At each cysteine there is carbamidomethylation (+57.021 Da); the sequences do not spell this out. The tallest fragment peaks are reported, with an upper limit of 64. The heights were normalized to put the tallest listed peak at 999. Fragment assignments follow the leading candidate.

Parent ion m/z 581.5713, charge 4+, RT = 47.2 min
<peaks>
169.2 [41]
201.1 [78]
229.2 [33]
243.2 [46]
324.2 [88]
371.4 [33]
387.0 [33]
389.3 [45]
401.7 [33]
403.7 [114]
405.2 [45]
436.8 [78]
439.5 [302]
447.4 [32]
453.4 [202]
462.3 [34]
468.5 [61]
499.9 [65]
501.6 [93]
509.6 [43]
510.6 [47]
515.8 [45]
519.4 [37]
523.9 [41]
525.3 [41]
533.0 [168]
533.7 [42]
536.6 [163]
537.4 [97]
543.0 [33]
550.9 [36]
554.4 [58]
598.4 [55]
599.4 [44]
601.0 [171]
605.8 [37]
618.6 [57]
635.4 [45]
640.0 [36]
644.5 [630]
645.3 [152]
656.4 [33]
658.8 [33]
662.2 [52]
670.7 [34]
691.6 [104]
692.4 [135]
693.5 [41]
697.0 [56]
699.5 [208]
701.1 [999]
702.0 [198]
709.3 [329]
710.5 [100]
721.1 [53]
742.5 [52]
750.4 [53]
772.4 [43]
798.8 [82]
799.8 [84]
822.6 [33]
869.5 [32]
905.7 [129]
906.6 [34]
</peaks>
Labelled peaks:
mz,ion
501.6,y8(2+)
601.0,y10(2+)
644.5,y11(2+)
701.1,y12(2+)
750.4,y13(2+)
798.8,y14(2+)
533.0,y14(3+)
229.2,b2
324.2,b3-18
709.3,b6-18
201.1,a2
453.4,b4-18 or b8-18(2+)
692.4,y12-17(2+) or y12-18(2+)
699.5,a6 or y18(3+)
710.5,b6-18 13C
Suggested sequence: EVLEKQPVLSQAEARELVER
P(correct): 99%
Runners-up: none close
Formula: C100H171N29O34; Matched intensity: 52%; Backbone bonds with an ion: 7 of 19; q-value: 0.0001; Observed mass: 2322.256 Da

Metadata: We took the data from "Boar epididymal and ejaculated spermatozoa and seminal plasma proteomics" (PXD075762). The sample was prepared from Sus scrofa domesticus. The sample: strain: Pietrain; material: epididymal spermatozoa; health: mature fertile; fraction: gel band 14; extract: SDS extraction, SDS-PAGE in-gel tryptic digest. Digestion was done with trypsin. Instrument: LTQ Orbitrap Velos, CID. Fragments were measured at unit resolution, so match them within 0.5 m/z.